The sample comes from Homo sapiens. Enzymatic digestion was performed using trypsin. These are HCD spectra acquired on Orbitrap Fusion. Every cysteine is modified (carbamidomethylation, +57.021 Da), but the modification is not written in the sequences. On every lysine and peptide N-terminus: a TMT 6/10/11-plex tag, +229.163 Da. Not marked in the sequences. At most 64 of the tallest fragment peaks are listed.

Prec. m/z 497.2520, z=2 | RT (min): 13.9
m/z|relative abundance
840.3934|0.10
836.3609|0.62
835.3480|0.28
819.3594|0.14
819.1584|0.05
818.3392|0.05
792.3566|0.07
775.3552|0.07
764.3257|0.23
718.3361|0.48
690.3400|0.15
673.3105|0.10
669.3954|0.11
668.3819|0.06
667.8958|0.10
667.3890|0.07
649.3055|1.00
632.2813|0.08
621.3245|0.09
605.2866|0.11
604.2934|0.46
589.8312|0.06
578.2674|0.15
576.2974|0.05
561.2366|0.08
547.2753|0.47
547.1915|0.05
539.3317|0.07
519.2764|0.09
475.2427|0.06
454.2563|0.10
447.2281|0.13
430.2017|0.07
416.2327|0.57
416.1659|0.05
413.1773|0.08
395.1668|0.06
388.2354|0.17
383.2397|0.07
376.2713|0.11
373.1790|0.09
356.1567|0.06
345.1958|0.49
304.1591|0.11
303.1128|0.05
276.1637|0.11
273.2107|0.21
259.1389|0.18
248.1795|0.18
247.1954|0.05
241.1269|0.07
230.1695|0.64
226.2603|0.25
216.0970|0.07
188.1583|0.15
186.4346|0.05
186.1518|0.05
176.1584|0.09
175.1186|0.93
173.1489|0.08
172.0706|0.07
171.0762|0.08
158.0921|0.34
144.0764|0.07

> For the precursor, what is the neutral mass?
Taking the proton mass 1.00728 off the m/z and then multiplying by 2 gives 992.489 Da.

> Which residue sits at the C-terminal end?
R = arginine.

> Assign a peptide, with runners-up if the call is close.
* DAMGNTR, probability 99%

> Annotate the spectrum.
144.0764 = int(GN-CO), 158.0921 = y1-NH3, 172.0706 = int(GN), 175.1186 = y1, 216.0970 = int(NT), 230.1695 = whole tag, 259.1389 = y2-NH3, 276.1637 = y2, 303.1128 = int(MGN), 345.1958 = b1, 373.1790 = y3-NH3, 388.2354 = a2, 416.2327 = b2, 430.2017 = y4-NH3, 447.2281 = y4, 519.2764 = a3, 547.2753 = b3, 561.2366 = y5-NH3, 576.2974 = a4, 578.2674 = y5, 604.2934 = b4, 632.2813 = y6-NH3, 649.3055 = y6, 690.3400 = a5, 718.3361 = b5

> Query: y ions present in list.
y1, y2, y4, y5 and y6.